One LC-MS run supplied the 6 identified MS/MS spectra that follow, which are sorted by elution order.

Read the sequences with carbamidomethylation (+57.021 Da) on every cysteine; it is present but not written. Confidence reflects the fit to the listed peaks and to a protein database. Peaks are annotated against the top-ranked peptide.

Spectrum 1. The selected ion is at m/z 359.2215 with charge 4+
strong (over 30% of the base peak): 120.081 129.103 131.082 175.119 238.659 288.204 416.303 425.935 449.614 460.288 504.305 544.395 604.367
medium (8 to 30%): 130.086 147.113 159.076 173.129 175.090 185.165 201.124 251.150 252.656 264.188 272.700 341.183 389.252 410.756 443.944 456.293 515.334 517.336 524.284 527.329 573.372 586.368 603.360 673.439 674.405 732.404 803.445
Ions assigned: 175.119 y1, 288.204 y2, 416.303 y3, 544.395 y4, 272.700 y4++, 673.439 y5, 410.756 y6++, 460.288 y7++, 425.935 y10+++, 449.614 y11+++, 159.076 b2, 264.188 y4-NH3++, 586.368 y9-NH3++, 131.082 a2, 456.293 internal SRIV, 120.081 imm(F)
Ranked matches: {"SASRIVFEKKLR": "99%"}
PTMs: none
Theoretical neutral mass: 1432.8514 Da
Observed mass: 1432.857 Da
Residues the ladder does not order: S3-I5

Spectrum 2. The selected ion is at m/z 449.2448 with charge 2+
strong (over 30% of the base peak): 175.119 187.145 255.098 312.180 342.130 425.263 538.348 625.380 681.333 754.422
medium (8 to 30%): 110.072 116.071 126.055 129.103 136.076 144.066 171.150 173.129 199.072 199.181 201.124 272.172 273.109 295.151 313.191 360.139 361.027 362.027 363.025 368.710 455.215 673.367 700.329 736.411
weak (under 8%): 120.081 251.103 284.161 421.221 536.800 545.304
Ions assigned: 175.119 y1, 312.180 y2, 425.263 y3, 538.348 y4, 625.380 y5, 313.191 y5++, 754.422 y6, 144.066 b1, 273.109 b2, 360.139 b3, 295.151 y2-NH3, 736.411 y6-H2O, 368.710 y6-H2O++, 255.098 b2-H2O, 342.130 b3-H2O, 455.215 b4-H2O, 116.071 a1, 173.129 internal SI-CO, 201.124 internal SI, 110.072 imm(H)
Ranked matches: {"[Acetyl]-TESIIHR": "99%"}
PTMs: acetylation on the N-terminus
Theoretical neutral mass: 896.4716 Da
Observed mass: 896.475 Da
Residues the ladder does not order: none

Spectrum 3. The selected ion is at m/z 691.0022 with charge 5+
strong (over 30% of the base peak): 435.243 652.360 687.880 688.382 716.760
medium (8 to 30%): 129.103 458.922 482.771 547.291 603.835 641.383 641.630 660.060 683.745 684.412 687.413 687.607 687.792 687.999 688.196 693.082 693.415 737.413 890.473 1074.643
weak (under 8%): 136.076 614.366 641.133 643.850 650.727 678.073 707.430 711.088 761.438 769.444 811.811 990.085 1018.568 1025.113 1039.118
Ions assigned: 482.771 y8++, 547.291 y9++, 603.835 y10++, 652.360 y11++, 435.243 y11+++, 687.880 y12++, 458.922 y12+++, 737.413 y13++, 811.811 y21+++, 614.366 b6, 761.438 b7, 890.473 b8, 1018.568 b9, 660.060 b17+++, 1039.118 b18++, 693.082 b18+++, 1074.643 b19++, 716.760 b19+++, 643.850 y11-NH3++, 136.076 imm(Y), 688.382 y12++ iso1, 693.415 b18+++ iso1
Ranked matches: {"SASRIVFEKKLRIKSSFVAPLEKSYGTRPR": "90%"}
PTMs: none
Theoretical neutral mass: 3449.9623 Da
Observed mass: 3449.975 Da
Residues the ladder does not order: S1-V6, K10-F17, K23-R30

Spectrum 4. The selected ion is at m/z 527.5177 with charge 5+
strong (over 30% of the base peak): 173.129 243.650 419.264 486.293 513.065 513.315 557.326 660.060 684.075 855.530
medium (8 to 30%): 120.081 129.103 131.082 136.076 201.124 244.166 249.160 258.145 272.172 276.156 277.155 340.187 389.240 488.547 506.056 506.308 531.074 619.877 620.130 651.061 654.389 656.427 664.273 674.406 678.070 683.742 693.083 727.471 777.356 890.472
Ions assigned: 276.156 y2, 389.240 y3, 486.293 y4, 243.650 y4++, 557.326 y5, 890.472 b8, 660.060 b17+++, 693.083 b18+++, 129.103 y1-H2O, 258.145 y2-H2O, 131.082 a2, 340.187 internal PLE, 120.081 imm(F)
Ranked matches: {"SASRIVFEKKLRIKSSFVAPLEK": "90%"}
PTMs: none
Theoretical neutral mass: 2632.5428 Da
Observed mass: 2632.552 Da
Residues the ladder does not order: S1-E8, K9-F17, E22-K23

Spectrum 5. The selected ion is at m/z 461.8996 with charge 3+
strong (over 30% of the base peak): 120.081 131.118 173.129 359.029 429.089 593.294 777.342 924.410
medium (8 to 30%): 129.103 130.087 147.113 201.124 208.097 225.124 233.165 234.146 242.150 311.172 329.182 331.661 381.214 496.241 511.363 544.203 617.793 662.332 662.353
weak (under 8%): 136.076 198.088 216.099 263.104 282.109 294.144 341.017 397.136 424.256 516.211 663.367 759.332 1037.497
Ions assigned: 147.113 y1, 234.146 y2, 381.214 y3, 496.241 y4, 593.294 y5, 242.150 b2, 329.182 b3, 129.103 y1-H2O, 130.087 y1-NH3, 331.661 y6-H2O++, 777.342 y7-H2O, 924.410 y8-H2O, 1037.497 y9-H2O, 225.124 b2-NH3, 311.172 b3-H2O, 424.256 b4-H2O, 173.129 internal SL-CO, 198.088 internal QS-H2O, 201.124 internal SL, 216.099 internal QS, 263.104 internal FD, 120.081 imm(F)
Ranked matches: {"LQSLFDSPDFSK": "99%"}
PTMs: none
Theoretical neutral mass: 1382.6718 Da
Observed mass: 1382.677 Da
Residues the ladder does not order: L1-Q2, L4-S7

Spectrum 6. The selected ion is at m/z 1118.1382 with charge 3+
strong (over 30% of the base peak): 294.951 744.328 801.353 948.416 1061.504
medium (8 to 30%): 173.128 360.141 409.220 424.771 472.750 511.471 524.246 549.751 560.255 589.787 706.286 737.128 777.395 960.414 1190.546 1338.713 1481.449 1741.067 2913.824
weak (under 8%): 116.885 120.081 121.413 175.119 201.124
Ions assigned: 175.119 y1, 409.220 y3, 524.246 y4, 801.353 y7, 948.416 y8, 1061.504 y9, 1190.546 y10, 201.124 b2, 560.255 b5, 960.414 b9, 173.128 a2, 360.141 internal EET, 120.081 imm(F)
Ranked matches: {"SIEETPSSEPMEEEEDDDLELFGGYDSFR": "90%"}
PTMs: none
Theoretical neutral mass: 3351.3773 Da
Observed mass: 3351.393 Da
Residues the ladder does not order: S1-I2, E3-T5, P6-E9, P10-L19, G23-Y25, S27-F28

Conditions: Origin (species): Homo sapiens. Proteins were proteolysed with trypsin. Fragmented using HCD.